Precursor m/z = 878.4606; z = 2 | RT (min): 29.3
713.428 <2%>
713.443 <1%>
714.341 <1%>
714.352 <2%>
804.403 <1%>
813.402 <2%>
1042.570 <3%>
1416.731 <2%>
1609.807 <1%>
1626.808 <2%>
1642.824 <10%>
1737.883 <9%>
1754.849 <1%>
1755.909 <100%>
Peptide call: IPETC(+57.02)ITNNPEIARK (90%)
Elemental formula: C74H126N22O25S | Calculated monoisotopic mass: 1754.8985 Da | Explained intensity: 88% | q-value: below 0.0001 | Protein: MvdD family ATP-grasp ribosomal peptide maturase (D1632_07820, A0A3M7L9R2) | Measured neutral mass: 1754.907 Da | Residues the ladder does not order: P2-E3, T4-I6, T7-N9, P10-R14
Assigned peaks:
713.428 → y6
714.352 → b6
813.402 → y14-NH3^2+
1042.570 → y9
1416.731 → y12
1609.807 → b14
1642.824 → y14
1755.909 → p

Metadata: Organism of origin: Chryseobacterium nematophagum. Experimental condition: material: culture supernatant (secreted proteins); genotype: wild type; time: overnight culture; extract: TCA precipitation. Protein cleavage by trypsin. The mass spectrometer used for acquisition was timsTOF HT.